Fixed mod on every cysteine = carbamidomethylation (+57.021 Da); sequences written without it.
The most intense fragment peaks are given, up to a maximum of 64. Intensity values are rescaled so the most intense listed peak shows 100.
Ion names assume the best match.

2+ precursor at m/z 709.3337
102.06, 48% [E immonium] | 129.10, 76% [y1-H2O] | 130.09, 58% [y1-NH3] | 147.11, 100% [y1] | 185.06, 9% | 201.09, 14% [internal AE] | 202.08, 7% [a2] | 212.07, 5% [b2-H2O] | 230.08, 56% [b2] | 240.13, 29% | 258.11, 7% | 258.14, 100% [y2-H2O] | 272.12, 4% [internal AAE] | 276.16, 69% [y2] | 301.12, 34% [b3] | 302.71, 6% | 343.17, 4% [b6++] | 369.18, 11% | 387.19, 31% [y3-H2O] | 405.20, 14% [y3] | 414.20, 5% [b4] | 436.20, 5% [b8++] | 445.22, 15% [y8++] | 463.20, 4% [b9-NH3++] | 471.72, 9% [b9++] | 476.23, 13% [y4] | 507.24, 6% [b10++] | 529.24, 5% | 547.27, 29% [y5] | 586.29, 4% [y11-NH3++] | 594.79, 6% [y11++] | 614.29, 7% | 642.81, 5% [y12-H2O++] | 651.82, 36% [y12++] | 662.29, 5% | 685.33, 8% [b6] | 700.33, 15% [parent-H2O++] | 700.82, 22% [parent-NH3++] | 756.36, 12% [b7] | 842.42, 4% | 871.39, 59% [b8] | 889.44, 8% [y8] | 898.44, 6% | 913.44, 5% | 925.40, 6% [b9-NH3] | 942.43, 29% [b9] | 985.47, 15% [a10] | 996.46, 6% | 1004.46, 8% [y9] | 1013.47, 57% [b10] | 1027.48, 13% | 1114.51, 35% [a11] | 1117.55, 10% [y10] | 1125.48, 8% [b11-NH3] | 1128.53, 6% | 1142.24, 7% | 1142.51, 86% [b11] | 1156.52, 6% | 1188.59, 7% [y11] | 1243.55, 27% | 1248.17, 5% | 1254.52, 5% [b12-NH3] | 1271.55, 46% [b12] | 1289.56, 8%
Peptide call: DNALDRADAAEEK, high, 99%
Molecular formula: C56H92N18O25; Calculated monoisotopic mass: 1416.6481 Da; Precursor error: +3.3 ppm; Matched intensity: 87%; Bond coverage: 12 of 12; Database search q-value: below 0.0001; From protein: Tropomyosin isoforms a/b/d/f (lev-11, Q22866); Location: 16-28; Neutral mass: 1416.653 Da

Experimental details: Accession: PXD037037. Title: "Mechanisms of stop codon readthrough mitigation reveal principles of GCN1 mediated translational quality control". Species in the dataset: Caenorhabditis elegans and Homo sapiens. Digestion enzyme: trypsin. Spectra were acquired by HCD fragmentation; the instrument was Q Exactive HF.